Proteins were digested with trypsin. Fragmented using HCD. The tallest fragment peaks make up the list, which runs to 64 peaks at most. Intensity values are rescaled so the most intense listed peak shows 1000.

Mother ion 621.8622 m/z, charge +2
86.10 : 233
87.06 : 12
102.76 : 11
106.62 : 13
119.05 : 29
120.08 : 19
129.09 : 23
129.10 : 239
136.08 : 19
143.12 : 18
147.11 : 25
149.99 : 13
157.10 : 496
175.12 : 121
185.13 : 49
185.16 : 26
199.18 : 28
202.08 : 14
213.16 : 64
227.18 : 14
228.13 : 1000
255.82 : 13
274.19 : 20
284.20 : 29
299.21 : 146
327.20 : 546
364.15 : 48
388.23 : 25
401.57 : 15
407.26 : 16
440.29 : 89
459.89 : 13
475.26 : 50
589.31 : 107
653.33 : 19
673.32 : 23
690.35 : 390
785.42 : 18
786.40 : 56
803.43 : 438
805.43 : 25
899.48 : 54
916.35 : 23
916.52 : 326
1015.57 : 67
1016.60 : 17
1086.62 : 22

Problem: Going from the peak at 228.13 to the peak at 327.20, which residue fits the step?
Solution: A gap of 99.07 fits valine (V), residue mass 99.07.

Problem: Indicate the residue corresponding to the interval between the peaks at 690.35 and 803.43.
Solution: The gap equals 113.08 and corresponds to leucine or isoleucine (L/I), which has a residue mass of 113.08.

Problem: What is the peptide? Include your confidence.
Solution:
1. [Carbamyl]-LAVLITNSNVR	very strong, 99%

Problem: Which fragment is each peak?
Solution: 228.13 b2, 327.20 b3, 157.10 b1, 803.43 y7, 690.35 y6, 916.52 y8, 129.10 a1, 86.10 imm(L/I), 299.21 a3, 175.12 y1, 589.31 y5, 440.29 b4, 213.16 internal VL, 475.26 y4, 284.20 internal AVL, 199.18 internal LI-CO, 185.16 internal VL-CO, 388.23 y3, 673.32 y6-NH3, 1086.62 y10, 274.19 y2, 785.42 y7-H2O, 202.08 internal NS, 227.18 internal LI, 87.06 imm(N)

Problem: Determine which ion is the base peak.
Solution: m/z 228.13 is b2: the first 2 residues (LA), charge 1+.